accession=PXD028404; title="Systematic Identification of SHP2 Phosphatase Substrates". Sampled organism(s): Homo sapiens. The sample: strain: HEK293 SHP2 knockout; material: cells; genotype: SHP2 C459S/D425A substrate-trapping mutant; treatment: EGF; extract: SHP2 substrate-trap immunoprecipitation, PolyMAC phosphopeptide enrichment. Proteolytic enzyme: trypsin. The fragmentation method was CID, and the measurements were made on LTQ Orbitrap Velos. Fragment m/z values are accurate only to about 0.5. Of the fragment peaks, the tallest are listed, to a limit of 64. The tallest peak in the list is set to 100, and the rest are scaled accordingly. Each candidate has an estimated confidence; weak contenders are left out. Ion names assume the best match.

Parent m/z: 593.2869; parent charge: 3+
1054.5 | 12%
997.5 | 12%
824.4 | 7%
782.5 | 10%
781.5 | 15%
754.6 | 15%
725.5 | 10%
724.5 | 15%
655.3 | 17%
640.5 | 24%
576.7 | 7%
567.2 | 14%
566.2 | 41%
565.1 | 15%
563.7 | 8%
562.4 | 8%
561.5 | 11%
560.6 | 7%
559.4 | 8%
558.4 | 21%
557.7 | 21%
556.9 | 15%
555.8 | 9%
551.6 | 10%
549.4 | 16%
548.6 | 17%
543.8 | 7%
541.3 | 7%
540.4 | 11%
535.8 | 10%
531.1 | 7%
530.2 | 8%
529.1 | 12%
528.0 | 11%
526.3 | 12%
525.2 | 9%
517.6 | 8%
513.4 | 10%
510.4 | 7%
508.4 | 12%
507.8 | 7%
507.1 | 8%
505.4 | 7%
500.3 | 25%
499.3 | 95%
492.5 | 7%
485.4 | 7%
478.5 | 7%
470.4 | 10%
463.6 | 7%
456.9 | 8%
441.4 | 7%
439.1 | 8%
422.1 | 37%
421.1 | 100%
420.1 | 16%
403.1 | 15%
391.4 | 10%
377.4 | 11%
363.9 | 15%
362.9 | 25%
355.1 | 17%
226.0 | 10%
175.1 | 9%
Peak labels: 175.1 (y1 +R); 499.3 (y4 +PQV); 724.5 (y6 +PQ); 362.9 (y6++); 781.5 (y7 +G); 391.4 (y7++); 540.4 (b5); 655.3 (b6 +D); 754.6 (b7 +V); 997.5 (b8 +Y(+79.97)); 1054.5 (b9 +G); 528.0 (b9++); 576.7 (b10++ +P); 640.5 (b11++ +Q); 500.3 (y4 iso1); 782.5 (y7 iso1)
Possible peptides:
- APSRQDVY(+79.97)GPQPQVR	very strong
Modified residues: phosphorylation on Y8 | Precursor error: +4.5 ppm | Explained intensity: 33% | Backbone bonds with an ion: 8 of 14 | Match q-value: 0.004 | Protein: Catenin delta-1 (CTNND1, O60716) | Species: Homo sapiens | Order taken from the database: A1-Q5, P12-V14